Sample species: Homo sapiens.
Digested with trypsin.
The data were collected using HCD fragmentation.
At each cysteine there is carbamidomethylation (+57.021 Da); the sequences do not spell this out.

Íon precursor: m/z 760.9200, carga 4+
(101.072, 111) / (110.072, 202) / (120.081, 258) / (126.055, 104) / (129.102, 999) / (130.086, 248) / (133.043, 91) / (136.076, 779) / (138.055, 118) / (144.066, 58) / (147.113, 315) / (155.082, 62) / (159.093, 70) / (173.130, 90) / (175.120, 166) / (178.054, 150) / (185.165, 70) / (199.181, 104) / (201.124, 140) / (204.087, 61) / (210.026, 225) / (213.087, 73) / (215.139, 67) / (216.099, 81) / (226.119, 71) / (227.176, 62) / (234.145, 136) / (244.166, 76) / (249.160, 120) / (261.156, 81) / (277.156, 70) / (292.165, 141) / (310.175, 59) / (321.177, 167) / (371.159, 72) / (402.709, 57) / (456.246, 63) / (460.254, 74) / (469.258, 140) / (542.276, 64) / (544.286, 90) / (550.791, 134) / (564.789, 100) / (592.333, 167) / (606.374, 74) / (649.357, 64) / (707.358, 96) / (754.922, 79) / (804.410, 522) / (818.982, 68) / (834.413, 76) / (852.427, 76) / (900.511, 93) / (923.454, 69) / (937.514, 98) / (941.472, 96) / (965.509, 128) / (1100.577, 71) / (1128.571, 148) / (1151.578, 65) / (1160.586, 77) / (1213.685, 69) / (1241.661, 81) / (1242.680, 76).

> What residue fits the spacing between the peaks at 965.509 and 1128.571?
Difference 163.062, in line with tyrosine (Y) (residue mass 163.063).

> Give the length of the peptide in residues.
26 residues long.

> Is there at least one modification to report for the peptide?
No, nothing to report.

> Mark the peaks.
* 101.072 = Q immonium
* 110.072 = H immonium
* 129.102 = y1-H2O
* 130.086 = y1-NH3
* 136.076 = Y immonium
* 147.113 = y1
* 173.130 = SI-CO internal
* 201.124 = SI internal
* 213.087 = PD internal
* 234.145 = y2
* 249.160 = IY-CO internal
* 277.156 = IY internal
* 292.165 = YK internal
* 321.177 = y3
* 371.159 = PDTG internal
* 402.709 = y8^2
* 564.789 = b9^2
* 592.333 = y6
* 707.358 = y7
* 754.922 = y14^2
* 804.410 = y8
* 818.982 = y15^2
* 834.413 = b7-H2O
* 852.427 = b7
* 900.511 = y16^2
* 923.454 = y9-H2O
* 937.514 = a8
* 941.472 = y9
* 965.509 = b8
* 1100.577 = a9
* 1128.571 = b9
* 1151.578 = y11-NH3
* 1241.661 = b10

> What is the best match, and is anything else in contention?
1. TRKESYSIYIYKVLKQVHPDTGISSK - 99%

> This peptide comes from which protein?
Histone H2B type 1-A (H2BC1, Q96A08), residues 34 to 59.